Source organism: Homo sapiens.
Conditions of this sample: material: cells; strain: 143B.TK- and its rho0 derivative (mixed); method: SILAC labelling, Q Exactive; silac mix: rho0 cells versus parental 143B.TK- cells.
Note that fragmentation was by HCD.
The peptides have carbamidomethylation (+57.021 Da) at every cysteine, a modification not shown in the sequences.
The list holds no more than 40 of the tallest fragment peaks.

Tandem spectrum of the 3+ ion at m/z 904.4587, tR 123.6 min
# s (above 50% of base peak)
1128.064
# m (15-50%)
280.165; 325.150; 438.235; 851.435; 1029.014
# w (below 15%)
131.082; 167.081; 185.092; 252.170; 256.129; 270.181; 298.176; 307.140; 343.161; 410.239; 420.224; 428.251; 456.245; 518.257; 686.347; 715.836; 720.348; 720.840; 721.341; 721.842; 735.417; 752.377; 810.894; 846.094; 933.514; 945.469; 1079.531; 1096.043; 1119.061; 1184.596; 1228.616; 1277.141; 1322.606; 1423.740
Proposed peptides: {"SAPSIPTPAYQSSPAGGHAPTPPTPAPR with an M+1 precursor": "strong"}
Mods: none; Chemical formula: C120H184N34O38; Calculated mass: 2709.3511 Da; Explained intensity: 76%; Bond coverage: 9 of 27; From protein: Programmed cell death 6-interacting protein (PDCD6IP, Q8WUM4); Observed mass: 2710.354 Da (M+1 peak); Residues the ladder does not order: S1-A2, P8-S13, P14-A19, P20-T21, P22-R28
Ions assigned: 131.082 a2 | 167.081 int(PS-H2O) | 185.092 int(PS) | 256.129 b3 | 280.165 int(PSI-H2O) | 298.176 int(PSI) | 325.150 b4-H2O | 343.161 b4 | 428.251 a5 | 438.235 b5-H2O | 456.245 b5 | 735.417 y7 | 851.435 y26^3 | 933.514 y9 | 1029.014 y21^2 | 1079.531 y22^2 | 1119.061 y23-H2O^2 | 1128.064 y23^2 | 1423.740 y15